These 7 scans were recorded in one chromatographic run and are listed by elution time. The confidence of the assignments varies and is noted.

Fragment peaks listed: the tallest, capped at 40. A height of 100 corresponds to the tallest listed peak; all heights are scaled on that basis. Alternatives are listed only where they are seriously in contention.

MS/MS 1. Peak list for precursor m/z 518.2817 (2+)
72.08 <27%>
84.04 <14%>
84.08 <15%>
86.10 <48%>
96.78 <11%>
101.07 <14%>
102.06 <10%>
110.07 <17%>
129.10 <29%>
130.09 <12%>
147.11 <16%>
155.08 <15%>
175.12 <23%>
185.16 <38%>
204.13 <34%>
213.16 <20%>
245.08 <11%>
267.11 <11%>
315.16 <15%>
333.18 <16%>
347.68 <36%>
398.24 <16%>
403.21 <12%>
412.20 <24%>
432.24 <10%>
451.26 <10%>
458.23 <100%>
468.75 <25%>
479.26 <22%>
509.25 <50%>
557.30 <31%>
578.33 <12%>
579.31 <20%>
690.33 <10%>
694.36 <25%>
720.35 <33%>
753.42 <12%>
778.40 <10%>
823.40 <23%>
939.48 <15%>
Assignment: VLEHVPGER (prob. 0.99)
Mass error: -2.0 ppm
Residues whose order the peaks leave open: P6-E8
Assignments: 72.08 = imm. V, 84.04 = imm. E-18, 86.10 = imm. L/I, 102.06 = imm. E, 110.07 = imm. H, 155.08 = int. PG, 175.12 = y1, 185.16 = a2, 213.16 = b2, 267.11 = int. EH, 347.68 = y6^2+, 412.20 = y7^2+, 451.26 = a4, 458.23 = y4, 468.75 = y8^2+, 479.26 = b4, 557.30 = y5, 578.33 = b5, 694.36 = y6, 823.40 = y7

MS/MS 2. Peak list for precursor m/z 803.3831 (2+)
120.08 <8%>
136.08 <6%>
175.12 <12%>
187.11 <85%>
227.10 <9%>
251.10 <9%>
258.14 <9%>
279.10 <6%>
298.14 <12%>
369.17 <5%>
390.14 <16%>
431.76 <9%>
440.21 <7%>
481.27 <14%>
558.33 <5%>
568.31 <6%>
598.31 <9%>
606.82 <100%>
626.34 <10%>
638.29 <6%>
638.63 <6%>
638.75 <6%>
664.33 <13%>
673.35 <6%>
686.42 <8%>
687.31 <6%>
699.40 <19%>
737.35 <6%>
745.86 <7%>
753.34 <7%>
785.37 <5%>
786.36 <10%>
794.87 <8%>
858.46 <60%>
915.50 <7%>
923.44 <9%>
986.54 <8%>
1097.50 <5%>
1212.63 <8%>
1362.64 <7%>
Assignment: DYDPEANKDNVLGR (prob. 0.90)
Mass error: +5.3 ppm
Residues whose order the peaks leave open: P4-E5, N7-K8, N10-G13
Assignments: 136.08 = imm. Y, 175.12 = y1, 251.10 = a2, 279.10 = b2, 298.14 = int. PEA, 558.33 = y5, 598.31 = y11-17^2+, 606.82 = y11^2+, 664.33 = y12^2+, 673.35 = y6, 737.35 = y13-17^2+, 745.86 = y13^2+, 794.87 = precursor-17^2+, 915.50 = y8, 986.54 = y9, 1212.63 = y11

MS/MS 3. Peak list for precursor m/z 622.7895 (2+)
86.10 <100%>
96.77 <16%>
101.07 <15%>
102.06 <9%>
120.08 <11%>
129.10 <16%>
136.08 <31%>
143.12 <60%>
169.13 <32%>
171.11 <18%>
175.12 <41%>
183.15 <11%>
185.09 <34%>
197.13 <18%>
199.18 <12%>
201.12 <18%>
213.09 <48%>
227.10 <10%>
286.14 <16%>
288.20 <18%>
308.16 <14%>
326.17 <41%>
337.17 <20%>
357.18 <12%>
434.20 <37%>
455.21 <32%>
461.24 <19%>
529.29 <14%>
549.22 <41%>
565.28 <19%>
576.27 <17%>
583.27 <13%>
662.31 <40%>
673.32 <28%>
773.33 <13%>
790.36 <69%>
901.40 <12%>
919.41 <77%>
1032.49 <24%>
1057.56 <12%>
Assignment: DPLEQIDSGDR (prob. 0.99)
Mass error: -2.9 ppm
Residues whose order the peaks leave open: S8-D10
Assignments: 86.10 = imm. L/I, 101.07 = imm. Q, 102.06 = imm. E, 175.12 = y1, 185.09 = a2, 213.09 = b2, 308.16 = b3-18, 326.17 = b3, 357.18 = int. QID, 434.20 = y4, 455.21 = b4, 549.22 = y5, 565.28 = y10^2+, 583.27 = b5, 662.31 = y6, 773.33 = y7-17, 790.36 = y7, 901.40 = y8-18, 919.41 = y8, 1032.49 = y9

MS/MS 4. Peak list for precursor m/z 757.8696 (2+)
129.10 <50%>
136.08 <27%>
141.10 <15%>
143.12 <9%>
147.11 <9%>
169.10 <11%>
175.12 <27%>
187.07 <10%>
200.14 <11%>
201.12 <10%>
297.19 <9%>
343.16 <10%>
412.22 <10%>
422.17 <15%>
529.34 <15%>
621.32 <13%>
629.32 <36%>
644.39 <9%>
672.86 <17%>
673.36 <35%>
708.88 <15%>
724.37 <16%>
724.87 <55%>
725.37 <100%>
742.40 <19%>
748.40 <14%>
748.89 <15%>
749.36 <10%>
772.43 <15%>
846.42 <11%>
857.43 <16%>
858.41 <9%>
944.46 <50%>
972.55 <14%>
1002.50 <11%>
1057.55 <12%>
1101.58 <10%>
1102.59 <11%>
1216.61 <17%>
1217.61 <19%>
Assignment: KLGMSQFFDEQGK (prob. 0.60); alternatively another sequence or form (prob. 0.40)
Assignments: 129.10 = y1-18, 147.11 = y1, 749.36 = precursor-17^2+

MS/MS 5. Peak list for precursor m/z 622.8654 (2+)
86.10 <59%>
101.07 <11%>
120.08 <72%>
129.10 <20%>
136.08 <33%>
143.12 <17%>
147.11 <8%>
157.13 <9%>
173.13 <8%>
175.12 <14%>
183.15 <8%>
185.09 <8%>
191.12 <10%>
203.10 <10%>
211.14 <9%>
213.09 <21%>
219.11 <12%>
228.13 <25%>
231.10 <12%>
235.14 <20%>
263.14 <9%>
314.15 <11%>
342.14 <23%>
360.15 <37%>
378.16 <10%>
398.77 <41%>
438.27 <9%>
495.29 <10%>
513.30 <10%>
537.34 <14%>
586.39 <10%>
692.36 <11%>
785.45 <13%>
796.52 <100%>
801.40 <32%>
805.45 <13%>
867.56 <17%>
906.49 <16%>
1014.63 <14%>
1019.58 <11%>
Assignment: ETFAPLVQVLK (prob. 0.99)
Mass error: -1.1 ppm
Residues whose order the peaks leave open: E1-T2, P5-L6, V7-L10
Assignments: 86.10 = imm. L/I, 101.07 = imm. Q, 120.08 = imm. F, 129.10 = y1-18, 147.11 = y1, 183.15 = int. PL-28, 191.12 = int. FA-28, 203.10 = a2, 211.14 = int. PL, 213.09 = b2-18, 219.11 = int. FA, 228.13 = int. VQ, 231.10 = b2, 360.15 = b3-18, 378.16 = b3, 398.77 = y7^2+, 438.27 = int. PLVQ, 537.34 = int. PLVQV, 586.39 = y5, 796.52 = y7, 867.56 = y8, 1014.63 = y9

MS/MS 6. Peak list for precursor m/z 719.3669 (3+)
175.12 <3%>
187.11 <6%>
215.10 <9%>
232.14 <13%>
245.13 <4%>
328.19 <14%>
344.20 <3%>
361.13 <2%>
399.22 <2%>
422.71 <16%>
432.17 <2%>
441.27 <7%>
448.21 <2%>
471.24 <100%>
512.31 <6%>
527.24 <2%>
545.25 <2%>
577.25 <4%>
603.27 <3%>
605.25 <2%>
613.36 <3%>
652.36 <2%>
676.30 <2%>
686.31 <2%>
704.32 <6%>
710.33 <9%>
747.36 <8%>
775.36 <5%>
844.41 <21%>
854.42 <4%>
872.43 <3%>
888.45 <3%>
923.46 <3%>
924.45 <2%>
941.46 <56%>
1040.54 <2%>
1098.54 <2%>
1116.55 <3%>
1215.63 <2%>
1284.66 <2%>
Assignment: DVILATGSDPFVPPGIETDGR (prob. 0.99)
Mass error: -0.4 ppm
Residues whose order the peaks leave open: D1-V2, G7-D9, P10-F11, G15-I16, T18-D19
Assignments: 175.12 = y1, 187.11 = a2, 215.10 = b2, 232.14 = y2, 245.13 = int. PF, 328.19 = b3, 344.20 = int. PFV, 361.13 = int. TGSD, 422.71 = y8^2+, 441.27 = b4, 448.21 = y4, 471.24 = y9^2+, 512.31 = b5, 577.25 = y5, 613.36 = b6, 652.36 = b7-18, 747.36 = y7, 844.41 = y8, 854.42 = b9-18, 872.43 = b9, 923.46 = y9-18, 941.46 = y9, 1040.54 = y10, 1098.54 = b11-18, 1116.55 = b11, 1215.63 = b12, 1284.66 = y12

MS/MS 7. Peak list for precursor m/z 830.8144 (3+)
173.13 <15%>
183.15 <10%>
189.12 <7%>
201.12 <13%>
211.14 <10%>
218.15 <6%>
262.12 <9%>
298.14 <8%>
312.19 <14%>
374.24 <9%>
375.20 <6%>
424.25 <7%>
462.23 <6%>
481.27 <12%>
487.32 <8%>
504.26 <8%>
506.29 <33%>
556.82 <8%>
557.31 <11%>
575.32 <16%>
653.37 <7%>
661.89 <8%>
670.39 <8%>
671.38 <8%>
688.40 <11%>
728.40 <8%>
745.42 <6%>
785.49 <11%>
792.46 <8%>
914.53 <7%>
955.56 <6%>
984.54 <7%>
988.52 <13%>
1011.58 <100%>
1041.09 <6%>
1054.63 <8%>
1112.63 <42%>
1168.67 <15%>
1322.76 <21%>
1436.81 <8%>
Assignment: TVFNLLGPLVNPLTPEAQVLGVAK (prob. 0.99)
Mass error: -1.8 ppm
Residues whose order the peaks leave open: T1-V2, F3-N4, P8-L9, P12-L13, A17-V19, G21-V22, A23-K24
Assignments: 173.13 = a2, 183.15 = int. PL-28, 201.12 = b2, 211.14 = int. PL, 218.15 = y2, 262.12 = int. FN, 298.14 = int. PEA, 312.19 = int. PLT, 374.24 = y4, 375.20 = int. FNL, 424.25 = int. PLVN, 462.23 = b4, 487.32 = y5, 506.29 = y10^2+, 556.82 = y11^2+, 557.31 = b5-18, 575.32 = b5, 653.37 = y13-17^2+, 661.89 = y13^2+, 670.39 = b6-18, 671.38 = b6-17, 688.40 = b6, 728.40 = b7-17, 745.42 = b7, 785.49 = y8, 914.53 = y9, 955.56 = b9, 1011.58 = y10, 1054.63 = b10, 1112.63 = y11, 1168.67 = b11, 1322.76 = y13, 1436.81 = y14

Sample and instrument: The sample: organism: Synechococcus; treatment: cyanophage infection. Proteins were digested with trypsin. Which instrument and fragmentation? Q Exactive and HCD.